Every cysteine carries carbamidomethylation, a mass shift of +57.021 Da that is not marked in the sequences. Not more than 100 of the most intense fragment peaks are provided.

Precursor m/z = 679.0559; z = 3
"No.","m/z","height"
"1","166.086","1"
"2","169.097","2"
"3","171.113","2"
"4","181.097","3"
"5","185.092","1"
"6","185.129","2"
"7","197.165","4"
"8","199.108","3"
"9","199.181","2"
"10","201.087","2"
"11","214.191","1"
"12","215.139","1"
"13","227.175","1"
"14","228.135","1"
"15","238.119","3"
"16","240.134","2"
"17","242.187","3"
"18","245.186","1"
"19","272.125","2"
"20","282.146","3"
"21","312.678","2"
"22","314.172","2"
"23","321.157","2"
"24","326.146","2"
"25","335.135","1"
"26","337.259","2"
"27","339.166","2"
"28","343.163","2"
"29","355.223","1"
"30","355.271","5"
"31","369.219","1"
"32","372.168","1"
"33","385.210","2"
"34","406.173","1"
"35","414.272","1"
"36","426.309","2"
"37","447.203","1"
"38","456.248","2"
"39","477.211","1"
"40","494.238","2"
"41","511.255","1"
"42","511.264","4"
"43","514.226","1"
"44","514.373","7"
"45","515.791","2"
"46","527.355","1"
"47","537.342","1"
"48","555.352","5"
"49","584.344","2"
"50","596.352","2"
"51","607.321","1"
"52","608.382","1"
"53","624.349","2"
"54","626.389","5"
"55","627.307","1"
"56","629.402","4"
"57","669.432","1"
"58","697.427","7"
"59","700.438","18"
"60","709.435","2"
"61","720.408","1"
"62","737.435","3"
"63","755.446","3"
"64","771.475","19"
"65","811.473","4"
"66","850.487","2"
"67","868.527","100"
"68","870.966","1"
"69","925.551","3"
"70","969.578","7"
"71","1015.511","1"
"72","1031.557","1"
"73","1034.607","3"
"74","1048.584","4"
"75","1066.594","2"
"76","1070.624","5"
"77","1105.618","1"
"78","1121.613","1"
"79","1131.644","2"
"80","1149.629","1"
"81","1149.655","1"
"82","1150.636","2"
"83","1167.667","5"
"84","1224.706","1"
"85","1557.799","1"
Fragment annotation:
245.186  y2
514.373  y4
629.402  y5
700.438  y6
771.475  y7
868.527  y8
969.578  y9
1070.624  y10
1167.667  y11
584.344  y11^2
1224.706  y12
242.187  b2
355.271  b3
426.309  b4
555.352  b5
626.389  b6
697.427  b7
811.473  b8
1066.594  b11
227.175  y2-H2O
337.259  b3-H2O
537.342  b5-H2O
608.382  b6-H2O
850.487  b9-H2O
1048.584  b11-H2O
1149.629  b12-H2O
214.191  a2
527.355  a5
669.432  a7
169.097  int. PA
171.113  int. PT-CO
181.097  int. PT-H2O
185.129  int. IA
199.108  int. PT
201.087  int. AE
240.134  int. PAA
272.125  int. AEA
314.172  int. IAE
343.163  int. AEAA
385.210  int. IAEA
511.264  int. PAADR
624.349  int. PAADRI
ID: KIIAEAANGPTTPAADRILL
Confidence: firm, 99%
PTMs: none | Formula: C90H155N25O28 | Precursor error: -0.7 ppm | Share of listed intensity explained: 77% | Source protein: Glutamate dehydrogenase (gdh-1, Q23621) | Protein positions: 379-398 | Cleavage: one end was not made by the enzyme

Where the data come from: This one is from Caenorhabditis elegans. Conditions of this sample: strain: syp-4::ha(ie29); gfp::cosa-1(meIs8); genotype: HA-tagged SYP-4, GFP-tagged COSA-1; material: meiotic nuclei from germline; time: young adult (48 hours after L1); medium: peptone-enriched nematode growth medium with E. coli OP50; treatment: bait: anti-HA antibody (SYP-4::HA); extract: anti-HA immunoprecipitation, in-gel digestion. Proteolytic enzyme: chymotrypsin.